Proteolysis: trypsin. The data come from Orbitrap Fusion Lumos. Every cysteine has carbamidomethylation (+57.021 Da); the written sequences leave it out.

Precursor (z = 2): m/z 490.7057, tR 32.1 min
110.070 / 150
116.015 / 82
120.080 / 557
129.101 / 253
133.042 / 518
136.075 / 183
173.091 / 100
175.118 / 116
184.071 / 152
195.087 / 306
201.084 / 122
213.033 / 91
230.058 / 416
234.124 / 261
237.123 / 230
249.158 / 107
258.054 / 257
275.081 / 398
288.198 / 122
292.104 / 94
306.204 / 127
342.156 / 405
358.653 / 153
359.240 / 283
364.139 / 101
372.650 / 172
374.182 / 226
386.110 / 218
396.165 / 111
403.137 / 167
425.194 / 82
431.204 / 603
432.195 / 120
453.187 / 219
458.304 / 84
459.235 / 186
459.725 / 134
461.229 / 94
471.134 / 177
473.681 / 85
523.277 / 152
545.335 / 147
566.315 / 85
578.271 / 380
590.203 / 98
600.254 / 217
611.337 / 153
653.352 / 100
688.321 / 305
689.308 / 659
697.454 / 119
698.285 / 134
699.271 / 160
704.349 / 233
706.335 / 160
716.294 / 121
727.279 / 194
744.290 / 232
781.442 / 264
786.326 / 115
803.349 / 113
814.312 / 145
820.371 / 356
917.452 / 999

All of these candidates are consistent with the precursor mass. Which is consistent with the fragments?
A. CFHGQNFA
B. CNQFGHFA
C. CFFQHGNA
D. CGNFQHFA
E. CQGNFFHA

Answer: B

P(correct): 0.99
Matched peaks: 110.070 = imm. H, 120.080 = imm. F, 133.042 = a1, 195.087 = internal GH, 237.123 = y2, 258.054 = b2-NH3, 275.081 = b2, 342.156 = internal FGH, 364.139 = b6-NH3^2, 372.650 = b6^2, 374.182 = y3, 386.110 = b3-NH3, 403.137 = b3, 431.204 = y4, 578.271 = y5, 590.203 = b5-NH3, 689.308 = y6-NH3, 706.335 = y6, 716.294 = a6, 744.290 = b6, 803.349 = y7-NH3, 820.371 = y7